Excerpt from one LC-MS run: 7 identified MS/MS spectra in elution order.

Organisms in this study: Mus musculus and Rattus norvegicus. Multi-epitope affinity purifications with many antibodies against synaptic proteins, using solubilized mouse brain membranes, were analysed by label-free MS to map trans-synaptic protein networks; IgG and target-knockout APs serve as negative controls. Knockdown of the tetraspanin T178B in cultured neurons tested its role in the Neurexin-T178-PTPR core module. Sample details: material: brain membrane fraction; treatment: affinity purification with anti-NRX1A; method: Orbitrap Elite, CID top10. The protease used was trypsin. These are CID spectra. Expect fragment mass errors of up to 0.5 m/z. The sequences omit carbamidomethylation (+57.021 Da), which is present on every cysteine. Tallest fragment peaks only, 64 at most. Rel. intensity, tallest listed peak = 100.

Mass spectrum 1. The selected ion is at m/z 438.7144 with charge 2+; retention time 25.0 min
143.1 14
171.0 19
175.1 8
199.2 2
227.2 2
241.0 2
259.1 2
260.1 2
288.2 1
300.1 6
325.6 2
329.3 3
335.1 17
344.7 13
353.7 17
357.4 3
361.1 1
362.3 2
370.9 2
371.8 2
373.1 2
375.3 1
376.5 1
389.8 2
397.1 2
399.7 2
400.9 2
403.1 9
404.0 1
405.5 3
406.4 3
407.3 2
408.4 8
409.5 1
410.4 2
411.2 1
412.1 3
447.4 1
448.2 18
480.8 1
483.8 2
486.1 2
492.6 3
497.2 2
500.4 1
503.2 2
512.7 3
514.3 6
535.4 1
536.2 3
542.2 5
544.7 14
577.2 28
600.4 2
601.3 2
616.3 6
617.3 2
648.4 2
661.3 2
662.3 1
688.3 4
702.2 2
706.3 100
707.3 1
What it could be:
1) AVEELCR (prob. 99%)
What each peak is:
143.1 14 a2
171.0 19 b2
175.1 8 y1
199.2 2 n/a
227.2 2 n/a
241.0 2 n/a
259.1 2 n/a
260.1 2 n/a
288.2 1 n/a
300.1 6 b3
325.6 2 n/a
329.3 3 n/a
335.1 17 y2
344.7 13 y5-H2O^2
353.7 17 y5^2
357.4 3 n/a
361.1 1 n/a
362.3 2 n/a
370.9 2 n/a
371.8 2 n/a
373.1 2 n/a
375.3 1 n/a
376.5 1 n/a
389.8 2 n/a
397.1 2 n/a
399.7 2 n/a
400.9 2 n/a
403.1 9 y6^2
404.0 1 n/a
405.5 3 n/a
406.4 3 n/a
407.3 2 n/a
408.4 8 n/a
409.5 1 n/a
410.4 2 n/a
411.2 1 n/a
412.1 3 n/a
447.4 1 n/a
448.2 18 y3
480.8 1 n/a
483.8 2 n/a
486.1 2 n/a
492.6 3 n/a
497.2 2 n/a
500.4 1 n/a
503.2 2 n/a
512.7 3 n/a
514.3 6 n/a
535.4 1 n/a
536.2 3 n/a
542.2 5 b5
544.7 14 n/a
577.2 28 y4
600.4 2 n/a
601.3 2 n/a
616.3 6 n/a
617.3 2 n/a
648.4 2 n/a
661.3 2 n/a
662.3 1 n/a
688.3 4 y5-H2O
702.2 2 b6
706.3 100 y5
707.3 1 y5+i

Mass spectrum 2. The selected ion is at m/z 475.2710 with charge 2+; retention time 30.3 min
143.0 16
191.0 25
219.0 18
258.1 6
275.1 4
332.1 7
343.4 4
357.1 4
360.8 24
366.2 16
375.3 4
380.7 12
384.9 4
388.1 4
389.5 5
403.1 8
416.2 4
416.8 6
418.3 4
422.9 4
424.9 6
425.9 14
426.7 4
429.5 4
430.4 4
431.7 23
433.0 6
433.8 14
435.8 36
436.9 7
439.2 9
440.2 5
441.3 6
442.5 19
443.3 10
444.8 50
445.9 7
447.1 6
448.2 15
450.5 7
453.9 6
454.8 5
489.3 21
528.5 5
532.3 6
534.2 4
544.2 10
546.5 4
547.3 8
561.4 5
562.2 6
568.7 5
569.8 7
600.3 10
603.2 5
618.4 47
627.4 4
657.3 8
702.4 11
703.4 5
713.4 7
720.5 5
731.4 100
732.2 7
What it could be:
1) SMLETIKK (prob. 99%)
What each peak is:
143.0 16 n/a
191.0 25 a2
219.0 18 b2
258.1 6 y2-NH3
275.1 4 y2
332.1 7 b3
343.4 4 n/a
357.1 4 n/a
360.8 24 n/a
366.2 16 y6^2
375.3 4 n/a
380.7 12 n/a
384.9 4 n/a
388.1 4 y3
389.5 5 n/a
403.1 8 n/a
416.2 4 n/a
416.8 6 n/a
418.3 4 n/a
422.9 4 n/a
424.9 6 n/a
425.9 14 n/a
426.7 4 n/a
429.5 4 n/a
430.4 4 n/a
431.7 23 y7^2
433.0 6 n/a
433.8 14 n/a
435.8 36 n/a
436.9 7 n/a
439.2 9 n/a
440.2 5 n/a
441.3 6 n/a
442.5 19 n/a
443.3 10 n/a
444.8 50 n/a
445.9 7 n/a
447.1 6 n/a
448.2 15 n/a
450.5 7 n/a
453.9 6 n/a
454.8 5 n/a
489.3 21 y4
528.5 5 n/a
532.3 6 n/a
534.2 4 n/a
544.2 10 b5-H2O
546.5 4 n/a
547.3 8 n/a
561.4 5 n/a
562.2 6 b5
568.7 5 n/a
569.8 7 n/a
600.3 10 y5-H2O
603.2 5 n/a
618.4 47 y5
627.4 4 n/a
657.3 8 b6-H2O
702.4 11 n/a
703.4 5 n/a
713.4 7 y6-H2O
720.5 5 n/a
731.4 100 y6
732.2 7 n/a

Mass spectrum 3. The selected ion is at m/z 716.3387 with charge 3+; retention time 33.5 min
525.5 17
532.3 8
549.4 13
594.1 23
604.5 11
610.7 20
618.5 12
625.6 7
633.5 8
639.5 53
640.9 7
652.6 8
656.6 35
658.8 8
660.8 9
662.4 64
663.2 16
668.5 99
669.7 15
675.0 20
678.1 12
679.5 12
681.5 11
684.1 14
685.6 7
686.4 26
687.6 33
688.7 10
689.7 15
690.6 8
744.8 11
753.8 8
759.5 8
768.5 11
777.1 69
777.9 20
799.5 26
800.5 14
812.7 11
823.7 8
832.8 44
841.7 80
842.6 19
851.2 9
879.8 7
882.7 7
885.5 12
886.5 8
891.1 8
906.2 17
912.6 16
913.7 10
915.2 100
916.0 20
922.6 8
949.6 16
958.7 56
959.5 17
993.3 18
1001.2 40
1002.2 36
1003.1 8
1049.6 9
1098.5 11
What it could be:
1) SGSSFETQHHHLLHCLEK (prob. 99%)
What each peak is:
525.5 17 n/a
532.3 8 y4-NH3
549.4 13 y4
594.1 23 y9^2
604.5 11 n/a
610.7 20 n/a
618.5 12 b11^2
625.6 7 n/a
633.5 8 n/a
639.5 53 y15^3
640.9 7 n/a
652.6 8 n/a
656.6 35 n/a
658.8 8 n/a
660.8 9 n/a
662.4 64 y10^2
663.2 16 n/a
668.5 99 y16^3
669.7 15 n/a
675.0 20 b12^2
678.1 12 n/a
679.5 12 n/a
681.5 11 n/a
684.1 14 n/a
685.6 7 n/a
686.4 26 y5
687.6 33 y17^3
688.7 10 n/a
689.7 15 n/a
690.6 8 n/a
744.8 11 n/a
753.8 8 n/a
759.5 8 n/a
768.5 11 n/a
777.1 69 y12^2
777.9 20 n/a
799.5 26 y6
800.5 14 y6+i
812.7 11 n/a
823.7 8 n/a
832.8 44 n/a
841.7 80 y13^2
842.6 19 n/a
851.2 9 n/a
879.8 7 b15^2
882.7 7 n/a
885.5 12 n/a
886.5 8 n/a
891.1 8 n/a
906.2 17 n/a
912.6 16 y7
913.7 10 y7+i
915.2 100 y14^2
916.0 20 n/a
922.6 8 n/a
949.6 16 n/a
958.7 56 y15^2
959.5 17 n/a
993.3 18 n/a
1001.2 40 b17^2
1002.2 36 n/a
1003.1 8 n/a
1049.6 9 y8
1098.5 11 b10

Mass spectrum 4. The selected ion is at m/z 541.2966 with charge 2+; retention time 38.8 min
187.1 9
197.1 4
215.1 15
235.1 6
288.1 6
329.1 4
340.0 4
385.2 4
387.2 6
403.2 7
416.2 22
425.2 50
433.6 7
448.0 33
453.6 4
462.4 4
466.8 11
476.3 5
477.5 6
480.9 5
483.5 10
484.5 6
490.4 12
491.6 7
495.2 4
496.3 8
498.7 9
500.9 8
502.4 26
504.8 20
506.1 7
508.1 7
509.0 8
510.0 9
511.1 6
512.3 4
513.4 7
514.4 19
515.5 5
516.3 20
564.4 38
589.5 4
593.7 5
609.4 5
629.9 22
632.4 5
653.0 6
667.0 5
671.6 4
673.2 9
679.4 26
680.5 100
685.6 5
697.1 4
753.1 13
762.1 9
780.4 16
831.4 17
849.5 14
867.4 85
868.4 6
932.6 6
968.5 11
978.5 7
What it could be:
1) ITSTYEVIR (prob. 99%)
What each peak is:
187.1 9 a2
197.1 4 b2-H2O
215.1 15 b2
235.1 6 n/a
288.1 6 y2
329.1 4 n/a
340.0 4 n/a
385.2 4 b4-H2O
387.2 6 y3
403.2 7 b4
416.2 22 n/a
425.2 50 y7-H2O^2
433.6 7 n/a
448.0 33 n/a
453.6 4 n/a
462.4 4 n/a
466.8 11 n/a
476.3 5 n/a
477.5 6 n/a
480.9 5 n/a
483.5 10 n/a
484.5 6 n/a
490.4 12 n/a
491.6 7 n/a
495.2 4 n/a
496.3 8 n/a
498.7 9 n/a
500.9 8 n/a
502.4 26 n/a
504.8 20 n/a
506.1 7 n/a
508.1 7 n/a
509.0 8 n/a
510.0 9 n/a
511.1 6 n/a
512.3 4 n/a
513.4 7 n/a
514.4 19 n/a
515.5 5 n/a
516.3 20 y4
564.4 38 n/a
589.5 4 n/a
593.7 5 n/a
609.4 5 n/a
629.9 22 n/a
632.4 5 n/a
653.0 6 n/a
667.0 5 n/a
671.6 4 n/a
673.2 9 n/a
679.4 26 y5
680.5 100 n/a
685.6 5 n/a
697.1 4 n/a
753.1 13 n/a
762.1 9 n/a
780.4 16 y6
831.4 17 n/a
849.5 14 y7-H2O
867.4 85 y7
868.4 6 y7+i
932.6 6 n/a
968.5 11 y8
978.5 7 n/a

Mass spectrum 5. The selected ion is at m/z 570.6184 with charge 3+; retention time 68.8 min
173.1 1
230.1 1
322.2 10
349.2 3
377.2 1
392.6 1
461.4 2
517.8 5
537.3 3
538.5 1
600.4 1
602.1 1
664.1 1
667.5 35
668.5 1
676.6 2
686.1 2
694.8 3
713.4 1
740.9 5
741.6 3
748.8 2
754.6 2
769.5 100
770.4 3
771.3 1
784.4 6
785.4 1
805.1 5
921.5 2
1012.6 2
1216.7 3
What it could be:
1) TAGFWIIHPYSDFR (prob. 99%)
What each peak is:
173.1 1 b2
230.1 1 b3
322.2 10 y2
349.2 3 a4
377.2 1 b4
392.6 1 n/a
461.4 2 n/a
517.8 5 y8^2
537.3 3 y13^3
538.5 1 n/a
600.4 1 n/a
602.1 1 n/a
664.1 1 n/a
667.5 35 y10^2
668.5 1 n/a
676.6 2 n/a
686.1 2 b12-H2O^2
694.8 3 b12^2
713.4 1 n/a
740.9 5 y11^2
741.6 3 n/a
748.8 2 n/a
754.6 2 n/a
769.5 100 y12^2
770.4 3 n/a
771.3 1 n/a
784.4 6 y6
785.4 1 y6+i
805.1 5 y13^2
921.5 2 y7
1012.6 2 n/a
1216.7 3 n/a

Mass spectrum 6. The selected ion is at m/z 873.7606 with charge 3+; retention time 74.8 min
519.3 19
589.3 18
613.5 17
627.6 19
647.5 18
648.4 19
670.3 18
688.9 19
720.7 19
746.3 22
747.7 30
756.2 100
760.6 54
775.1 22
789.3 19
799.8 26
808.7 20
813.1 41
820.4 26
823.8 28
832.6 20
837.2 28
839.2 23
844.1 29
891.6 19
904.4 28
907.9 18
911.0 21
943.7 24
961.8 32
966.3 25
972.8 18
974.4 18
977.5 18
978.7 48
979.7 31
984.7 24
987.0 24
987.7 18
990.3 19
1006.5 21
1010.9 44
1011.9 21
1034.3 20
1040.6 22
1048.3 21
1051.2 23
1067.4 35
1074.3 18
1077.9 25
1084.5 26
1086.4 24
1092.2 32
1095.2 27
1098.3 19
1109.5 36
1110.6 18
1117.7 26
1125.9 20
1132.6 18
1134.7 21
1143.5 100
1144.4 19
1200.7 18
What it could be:
1) NSLNYFKEELSNAMSMIQAITSK (prob. 90%)
What each peak is:
519.3 19 y5
589.3 18 n/a
613.5 17 n/a
627.6 19 n/a
647.5 18 y6
648.4 19 n/a
670.3 18 n/a
688.9 19 n/a
720.7 19 b12^2
746.3 22 n/a
747.7 30 n/a
756.2 100 b13^2
760.6 54 y7
775.1 22 n/a
789.3 19 n/a
799.8 26 n/a
808.7 20 n/a
813.1 41 n/a
820.4 26 n/a
823.8 28 n/a
832.6 20 n/a
837.2 28 n/a
839.2 23 n/a
844.1 29 n/a
891.6 19 y8
904.4 28 n/a
907.9 18 n/a
911.0 21 n/a
943.7 24 n/a
961.8 32 n/a
966.3 25 n/a
972.8 18 n/a
974.4 18 n/a
977.5 18 n/a
978.7 48 y9
979.7 31 y9+i
984.7 24 n/a
987.0 24 b17^2
987.7 18 n/a
990.3 19 n/a
1006.5 21 n/a
1010.9 44 n/a
1011.9 21 n/a
1034.3 20 n/a
1040.6 22 n/a
1048.3 21 n/a
1051.2 23 b18^2
1067.4 35 n/a
1074.3 18 n/a
1077.9 25 n/a
1084.5 26 n/a
1086.4 24 n/a
1092.2 32 n/a
1095.2 27 n/a
1098.3 19 n/a
1109.5 36 y10
1110.6 18 y10+i
1117.7 26 n/a
1125.9 20 n/a
1132.6 18 n/a
1134.7 21 n/a
1143.5 100 b20^2
1144.4 19 n/a
1200.7 18 n/a

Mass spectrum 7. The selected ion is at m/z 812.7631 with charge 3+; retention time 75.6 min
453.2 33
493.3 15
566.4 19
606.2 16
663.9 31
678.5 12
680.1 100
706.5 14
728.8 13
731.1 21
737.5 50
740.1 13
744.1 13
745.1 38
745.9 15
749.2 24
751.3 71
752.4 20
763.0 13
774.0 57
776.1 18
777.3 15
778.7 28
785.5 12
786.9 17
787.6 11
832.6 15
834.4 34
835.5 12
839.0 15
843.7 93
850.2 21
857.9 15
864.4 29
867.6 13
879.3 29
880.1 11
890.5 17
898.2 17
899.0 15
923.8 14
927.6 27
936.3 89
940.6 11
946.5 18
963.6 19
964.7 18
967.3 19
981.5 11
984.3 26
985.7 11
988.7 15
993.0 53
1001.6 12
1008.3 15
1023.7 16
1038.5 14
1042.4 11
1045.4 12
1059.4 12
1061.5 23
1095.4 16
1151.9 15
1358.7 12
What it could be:
1) [Gln->pyro-Glu]-QLEVINAIVDPSLNLDLLM[Oxidation]GNR (prob. 99%)
What each peak is:
453.2 33 b4
493.3 15 y4
566.4 19 b5
606.2 16 y5
663.9 31 n/a
678.5 12 n/a
680.1 100 y12^2
706.5 14 n/a
728.8 13 n/a
731.1 21 n/a
737.5 50 y13^2
740.1 13 n/a
744.1 13 n/a
745.1 38 b14^2
745.9 15 n/a
749.2 24 n/a
751.3 71 b7
752.4 20 b7+i
763.0 13 n/a
774.0 57 n/a
776.1 18 n/a
777.3 15 n/a
778.7 28 n/a
785.5 12 n/a
786.9 17 y14^2
787.6 11 n/a
832.6 15 n/a
834.4 34 y7
835.5 12 y7+i
839.0 15 n/a
843.7 93 y15^2
850.2 21 n/a
857.9 15 n/a
864.4 29 b8
867.6 13 n/a
879.3 29 n/a
880.1 11 n/a
890.5 17 n/a
898.2 17 n/a
899.0 15 n/a
923.8 14 n/a
927.6 27 n/a
936.3 89 y17^2
940.6 11 n/a
946.5 18 b9-NH3
963.6 19 b9 or b18-H2O^2
964.7 18 n/a
967.3 19 n/a
981.5 11 n/a
984.3 26 n/a
985.7 11 n/a
988.7 15 n/a
993.0 53 y18^2
1001.6 12 n/a
1008.3 15 n/a
1023.7 16 n/a
1038.5 14 n/a
1042.4 11 y19^2
1045.4 12 n/a
1059.4 12 n/a
1061.5 23 y9
1095.4 16 n/a
1151.9 15 n/a
1358.7 12 y12